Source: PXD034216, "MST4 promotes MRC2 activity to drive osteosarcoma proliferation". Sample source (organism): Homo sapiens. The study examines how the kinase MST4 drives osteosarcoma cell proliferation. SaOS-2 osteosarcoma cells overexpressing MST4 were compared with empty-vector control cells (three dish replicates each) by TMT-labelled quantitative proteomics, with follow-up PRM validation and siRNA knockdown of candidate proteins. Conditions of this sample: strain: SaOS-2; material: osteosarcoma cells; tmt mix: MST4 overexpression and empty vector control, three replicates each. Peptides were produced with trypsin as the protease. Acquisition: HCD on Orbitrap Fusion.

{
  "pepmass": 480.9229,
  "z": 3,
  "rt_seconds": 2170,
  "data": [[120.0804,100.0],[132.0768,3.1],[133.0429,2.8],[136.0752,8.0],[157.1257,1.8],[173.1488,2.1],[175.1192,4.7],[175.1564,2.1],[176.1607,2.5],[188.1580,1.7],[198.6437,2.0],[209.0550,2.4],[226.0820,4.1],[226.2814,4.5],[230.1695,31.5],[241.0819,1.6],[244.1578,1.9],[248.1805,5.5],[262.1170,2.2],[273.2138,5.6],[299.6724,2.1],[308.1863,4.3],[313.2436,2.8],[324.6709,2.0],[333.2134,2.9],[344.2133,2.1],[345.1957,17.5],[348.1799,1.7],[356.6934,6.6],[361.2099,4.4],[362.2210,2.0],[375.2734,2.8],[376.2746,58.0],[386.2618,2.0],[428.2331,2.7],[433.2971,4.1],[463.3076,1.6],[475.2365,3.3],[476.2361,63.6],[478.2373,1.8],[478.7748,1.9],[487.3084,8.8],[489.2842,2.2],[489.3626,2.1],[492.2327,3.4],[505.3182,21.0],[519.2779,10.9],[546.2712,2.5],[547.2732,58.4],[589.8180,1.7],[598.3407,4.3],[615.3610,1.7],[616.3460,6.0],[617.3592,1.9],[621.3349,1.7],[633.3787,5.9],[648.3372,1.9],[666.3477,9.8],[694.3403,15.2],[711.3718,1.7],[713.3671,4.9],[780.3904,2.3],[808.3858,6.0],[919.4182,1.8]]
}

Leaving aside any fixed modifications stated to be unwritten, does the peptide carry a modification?
Yes, report a TMT 6/10/11-plex tag on the N-terminus and a TMT 6/10/11-plex tag on K8.

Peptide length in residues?
The peptide has 8 residues.

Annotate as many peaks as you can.
376.2746 [y1 +K[TMT6plex]] | 505.3182 [y2 +E] | 633.3787 [y3 +Q] | 361.2099 [b1 +[TMT6plex]-M] | 476.2361 [b2 +D] | 547.2732 [b3 +A] | 694.3403 [b4 +F] | 808.3858 [b5 +N] | 487.3084 [y2-H2O] | 244.1578 [y2-H2O(2+)] | 615.3610 [y3-H2O] | 616.3460 [y3-NH3] | 308.1863 [y3-H2O(2+)] | 919.4182 [b6-NH3] | 333.2134 [a1] | 519.2779 [a3] | 666.3477 [a4] | 780.3904 [a5] | 262.1170 [FN internal] | 120.0804 [immonium F] | 230.1695 [intact tag]

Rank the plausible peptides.
[TMT6plex]-MDAFNQEK[TMT6plex]
ID confidence: 99%

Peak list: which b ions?
b1, b2, b3, b4 and b5.